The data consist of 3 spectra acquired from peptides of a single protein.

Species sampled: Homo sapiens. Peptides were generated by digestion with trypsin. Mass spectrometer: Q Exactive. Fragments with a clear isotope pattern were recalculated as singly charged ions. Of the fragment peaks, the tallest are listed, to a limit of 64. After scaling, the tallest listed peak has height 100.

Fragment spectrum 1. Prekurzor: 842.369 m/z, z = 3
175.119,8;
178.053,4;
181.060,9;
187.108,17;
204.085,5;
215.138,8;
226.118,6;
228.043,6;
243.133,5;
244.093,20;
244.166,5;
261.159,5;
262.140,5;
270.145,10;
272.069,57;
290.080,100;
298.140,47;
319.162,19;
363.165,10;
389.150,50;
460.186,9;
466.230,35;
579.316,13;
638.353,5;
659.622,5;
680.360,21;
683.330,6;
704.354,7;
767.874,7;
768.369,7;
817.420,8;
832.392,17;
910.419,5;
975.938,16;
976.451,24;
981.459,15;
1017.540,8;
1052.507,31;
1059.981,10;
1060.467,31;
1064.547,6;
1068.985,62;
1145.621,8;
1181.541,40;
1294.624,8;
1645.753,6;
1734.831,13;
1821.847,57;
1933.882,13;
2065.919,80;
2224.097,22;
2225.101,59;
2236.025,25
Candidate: (+27.99)-TC(+57.02)VADESAENC(+57.02)DKSLHTLFGDK (probable, 90%)
Fragment annotation: y2 (262.140), y3 (319.162), y4 (466.230), y5 (579.316), y6 (680.360), y7 (817.420), y9 (1017.540), y10 (1145.621), y13^2+ (767.874), y14^2+ (832.392), y15 (1734.831), y16 (1821.847), y17^2+ (975.938), y18 (2065.919), y19^2+ (1068.985), y20 (2236.025), b2 (290.080), b3 (389.150), b4 (460.186), y14-H2O (1645.753), y17-NH3 (1933.882), y19-H2O^2+ (1059.981), y19-NH3^2+ (1060.467), b2-H2O (272.069), int(TL) (215.138), int(EN) (244.093), int(LF) (261.159), y13^2+ iso1 (768.369)

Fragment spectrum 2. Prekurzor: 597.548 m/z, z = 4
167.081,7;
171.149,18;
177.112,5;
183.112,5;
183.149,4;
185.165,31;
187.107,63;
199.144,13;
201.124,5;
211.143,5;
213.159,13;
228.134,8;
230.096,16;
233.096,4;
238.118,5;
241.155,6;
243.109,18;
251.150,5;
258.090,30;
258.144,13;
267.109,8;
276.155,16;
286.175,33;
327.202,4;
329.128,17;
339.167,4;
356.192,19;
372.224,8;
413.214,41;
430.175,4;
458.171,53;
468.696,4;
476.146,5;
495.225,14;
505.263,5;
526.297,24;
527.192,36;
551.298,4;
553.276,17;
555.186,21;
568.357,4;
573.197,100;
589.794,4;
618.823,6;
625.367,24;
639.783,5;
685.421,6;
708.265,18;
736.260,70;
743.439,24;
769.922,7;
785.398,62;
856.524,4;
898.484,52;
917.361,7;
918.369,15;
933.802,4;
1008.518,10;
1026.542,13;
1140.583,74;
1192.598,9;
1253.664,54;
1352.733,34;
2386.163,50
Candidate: PC(+57.02)AEDYLSVVLNQLC(+57.02)VLHEK (confident, 99%)
Fragment annotation: y2 (276.155), y3 (413.214), y4 (526.297), y5 (625.367), y6 (785.398), y7 (898.484), y8 (1026.542), y9 (1140.583), y10 (1253.664), y11 (1352.733), y13^2+ (769.922), b2 (258.090), b3 (329.128), b4 (458.171), b5 (573.197), b6 (736.260), y2-H2O (258.144), y8-NH3^2+ (505.263), y10-NH3^2+ (618.823), b5-H2O (555.186), b8-H2O (918.369), a2 (230.096), a4 (430.175), a6 (708.265), int(VV-CO) (171.149), int(LS-H2O) (183.112), int(VL-CO) (185.165), int(SV) (187.107), int(VV) (199.144), int(LS) (201.124), int(VL) (213.159), int(LN) (228.134), int(NQ) (243.109), int(LH) (251.150), int(HE) (267.109), int(SVV) (286.175), int(VLN) (327.202), int(LNQ) (356.192), int(C(+57.02)AED) (476.146)

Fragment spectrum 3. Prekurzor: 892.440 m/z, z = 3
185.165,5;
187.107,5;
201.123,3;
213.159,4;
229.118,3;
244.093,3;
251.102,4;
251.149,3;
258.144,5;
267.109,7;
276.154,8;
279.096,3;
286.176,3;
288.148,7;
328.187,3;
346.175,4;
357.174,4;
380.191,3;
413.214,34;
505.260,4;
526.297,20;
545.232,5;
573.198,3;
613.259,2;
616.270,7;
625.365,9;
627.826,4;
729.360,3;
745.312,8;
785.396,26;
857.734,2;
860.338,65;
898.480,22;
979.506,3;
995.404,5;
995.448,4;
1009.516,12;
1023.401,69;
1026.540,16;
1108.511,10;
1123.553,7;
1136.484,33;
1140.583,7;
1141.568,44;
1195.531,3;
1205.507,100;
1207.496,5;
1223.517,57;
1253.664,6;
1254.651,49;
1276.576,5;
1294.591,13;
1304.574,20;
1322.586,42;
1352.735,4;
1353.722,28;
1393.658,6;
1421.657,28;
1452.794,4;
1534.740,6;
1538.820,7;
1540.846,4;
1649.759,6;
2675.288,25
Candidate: RMPC(+57.02)AEDYLSVVLN(+0.98)QLC(+57.02)VLHEK (confident, 98%)
Fragment annotation: y2 (276.154), y3 (413.214), y4 (526.297), y5 (625.365), y6 (785.396), y7 (898.480), y8 (1026.540), y9 (1141.568), y10 (1254.651), y10^2+ (627.826), y11 (1353.722), y12 (1452.794), b2 (288.148), b4 (545.232), b5 (616.270), b6 (745.312), b7 (860.338), b8 (1023.401), b9 (1136.484), b10 (1223.517), b11 (1322.586), b12 (1421.657), b13 (1534.740), b14 (1649.759), y2-H2O (258.144), y8-NH3 (1009.516), y8-NH3^2+ (505.260), y9-H2O (1123.553), b10-H2O (1205.507), b11-H2O (1304.574), a8 (995.404), a11 (1294.591), a12 (1393.658), precursor (2675.288), int(VL-CO) (185.165), int(SV) (187.107), int(LS) (201.123), int(VL) (213.159), int(LN(+0.98)) (229.118), int(N(+0.98)Q) (244.093), int(DY-CO) (251.102), int(LH) (251.149), int(HE) (267.109), int(DY) (279.096), int(SVV) (286.176), int(VLN(+0.98)) (328.187), int(LN(+0.98)Q) (357.174), int(LHE) (380.191), int(PC(+57.02)AED) (573.198)

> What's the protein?
Albumin (ALB, P02768).

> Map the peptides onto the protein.
TCVADESAENCDKSLHTLFGDK (76-97), RMPCAEDYLSVVLNQLCVLHEK (469-490), PCAEDYLSVVLNQLCVLHEK (471-490).

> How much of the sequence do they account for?
44 of the 609 residues, or 7%.